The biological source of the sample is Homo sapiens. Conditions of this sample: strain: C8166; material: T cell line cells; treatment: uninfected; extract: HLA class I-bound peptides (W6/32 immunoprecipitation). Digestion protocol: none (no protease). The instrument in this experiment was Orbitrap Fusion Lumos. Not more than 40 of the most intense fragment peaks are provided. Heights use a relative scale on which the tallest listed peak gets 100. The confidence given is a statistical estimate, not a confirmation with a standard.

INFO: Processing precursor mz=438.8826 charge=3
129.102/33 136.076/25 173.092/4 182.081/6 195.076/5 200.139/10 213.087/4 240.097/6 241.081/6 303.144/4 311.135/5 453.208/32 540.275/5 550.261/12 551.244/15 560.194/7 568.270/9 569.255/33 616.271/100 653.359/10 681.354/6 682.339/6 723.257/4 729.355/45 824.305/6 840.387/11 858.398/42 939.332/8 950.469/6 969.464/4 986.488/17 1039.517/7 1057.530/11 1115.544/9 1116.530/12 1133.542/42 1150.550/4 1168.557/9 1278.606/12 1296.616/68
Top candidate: QEAKELYRDY, probability 0.99
PTMs: none | Monoisotopic mass: 1313.6252 Da | Precursor error: +0.6 ppm | Cleavages seen: 7 of 9 | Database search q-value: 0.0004 | Source protein: Protein ARV1 (ARV1, Q9H2C2) | Location: 39-48 | Protein's organism: Homo sapiens | Order not fixed by the main ion series: Q1-E2, R8-D9
Interpreted peaks:
129.102/33(unassigned) 136.076/25(immonium Y) 173.092/4(unassigned) 182.081/6(y(1)+) 195.076/5(unassigned) 200.139/10(internal-AK) 213.087/4(unassigned) 240.097/6(b(2)-H2O+) 241.081/6(b(2)-NH3+) 303.144/4(unassigned) 311.135/5(b(3)-H2O+) 453.208/32(y(3)+) 540.275/5(unassigned) 550.261/12(unassigned) 551.244/15(unassigned) 560.194/7(unassigned) 568.270/9(b(5)-H2O+) 569.255/33(b(5)-NH3+) 616.271/100(y(4)+) 653.359/10(unassigned) 681.354/6(b(6)-H2O+) 682.339/6(b(6)-NH3+) 723.257/4(unassigned) 729.355/45(y(5)+) 824.305/6(unassigned) 840.387/11(y(6)-H2O+) 858.398/42(y(6)+) 939.332/8(unassigned) 950.469/6(unassigned) 969.464/4(y(7)-NH3+) 986.488/17(y(7)+) 1039.517/7(y(8)-H2O+) 1057.530/11(y(8)+) 1115.544/9(b(9)-H2O+) 1116.530/12(b(9)-NH3+) 1133.542/42(unassigned) 1150.550/4(unassigned) 1168.557/9(y(9)-H2O+) 1278.606/12(unassigned) 1296.616/68(unassigned)